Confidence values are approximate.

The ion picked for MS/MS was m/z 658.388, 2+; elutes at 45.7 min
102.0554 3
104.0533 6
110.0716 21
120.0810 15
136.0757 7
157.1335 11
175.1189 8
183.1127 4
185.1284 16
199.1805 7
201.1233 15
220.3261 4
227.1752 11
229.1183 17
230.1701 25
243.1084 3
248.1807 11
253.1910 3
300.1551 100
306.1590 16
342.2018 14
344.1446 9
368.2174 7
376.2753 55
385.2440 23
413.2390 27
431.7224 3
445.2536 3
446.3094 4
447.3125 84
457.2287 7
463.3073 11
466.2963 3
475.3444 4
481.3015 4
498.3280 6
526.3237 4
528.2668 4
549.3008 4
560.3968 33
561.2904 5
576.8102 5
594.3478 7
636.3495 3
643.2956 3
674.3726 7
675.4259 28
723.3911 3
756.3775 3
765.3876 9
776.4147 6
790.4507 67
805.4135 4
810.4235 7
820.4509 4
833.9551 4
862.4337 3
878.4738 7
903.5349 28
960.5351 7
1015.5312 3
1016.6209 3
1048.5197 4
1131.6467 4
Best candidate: LADLLDDIAK[TMT6plex] [0.99]
Modifications: a TMT 6/10/11-plex tag on K10
Molecular formula: C56[13C]4H103N12[15N]O19
Backbone bonds with an ion: 8 of 9
Order not shown by the fragments: L1-A2
What each peak is:
157.1335 a2
185.1284 b2
199.1805 internal LL-CO
201.1233 internal DL-CO
227.1752 internal LL
229.1183 internal DL
230.1701 whole tag
300.1551 b3
342.2018 internal DLL
344.1446 internal LDD
376.2753 y1
385.2440 a4
413.2390 b4
447.3125 y2
457.2287 internal DLLD
498.3280 a5
526.3237 b5
560.3968 y3
675.4259 y4
756.3775 b7
790.4507 y5
903.5349 y6
1016.6209 y7
1131.6467 y8

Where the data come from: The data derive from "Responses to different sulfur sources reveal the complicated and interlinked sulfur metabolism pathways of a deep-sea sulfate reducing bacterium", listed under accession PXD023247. The analysed material came from Oceanidesulfovibrio marinus. Proteins were digested with trypsin. Which instrument and fragmentation? Q Exactive Plus and HCD.